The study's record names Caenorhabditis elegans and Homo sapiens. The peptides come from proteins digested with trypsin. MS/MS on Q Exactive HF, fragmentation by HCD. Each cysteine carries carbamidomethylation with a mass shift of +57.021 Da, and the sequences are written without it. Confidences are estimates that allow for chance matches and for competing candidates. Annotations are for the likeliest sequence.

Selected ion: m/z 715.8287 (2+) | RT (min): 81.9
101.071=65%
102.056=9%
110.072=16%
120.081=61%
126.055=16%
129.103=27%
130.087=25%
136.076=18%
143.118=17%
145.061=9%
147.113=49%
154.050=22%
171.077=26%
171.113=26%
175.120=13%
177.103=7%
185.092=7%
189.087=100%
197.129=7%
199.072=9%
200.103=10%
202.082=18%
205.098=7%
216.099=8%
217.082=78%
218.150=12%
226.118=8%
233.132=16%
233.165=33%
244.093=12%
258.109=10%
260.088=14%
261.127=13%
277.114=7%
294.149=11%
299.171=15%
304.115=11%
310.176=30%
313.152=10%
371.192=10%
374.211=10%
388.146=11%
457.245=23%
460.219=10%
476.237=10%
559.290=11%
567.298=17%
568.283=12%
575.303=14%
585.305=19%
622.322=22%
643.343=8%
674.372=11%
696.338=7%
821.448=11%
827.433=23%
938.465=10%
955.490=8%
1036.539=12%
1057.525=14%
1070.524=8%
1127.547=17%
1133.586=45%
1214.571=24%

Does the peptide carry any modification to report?
No reportable modification.

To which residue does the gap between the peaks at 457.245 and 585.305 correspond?
The residue mass of glutamine (Q) is 128.059, which matches the gap of 128.060.

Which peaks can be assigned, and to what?
147.11 y1 +K | 310.18 y2 +Y | 457.25 y3 +F | 585.31 y4 +Q | 827.43 y6 +LE | 955.49 y7 +Q | 1070.52 y8 +D | 1127.55 y9 +G | 1214.57 y10 +S | 217.08 b2 +SE | 304.12 b3 +S | 129.10 y1-H2O | 130.09 y1-NH3 | 567.30 y4-H2O | 568.28 y4-NH3 | 696.34 y5-H2O | 938.47 y7-NH3 | 199.07 b2-H2O | 189.09 a2 | 145.06 internal-SG | 216.10 internal-DQ-CO | 244.09 internal-DQ | 258.11 internal-EQ | 260.09 internal-SGD | 371.19 internal-QLE | 388.15 internal-SGDQ | 101.07 imm. Q | 102.06 imm. E | 120.08 imm. F | 136.08 imm. Y

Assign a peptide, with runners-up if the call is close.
{"SESGDQLEQFYK": "99%"}

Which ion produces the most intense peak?
Assignment for m/z 189.087: a2, i.e. the first 2 residues (SE), charge 1+, minus CO.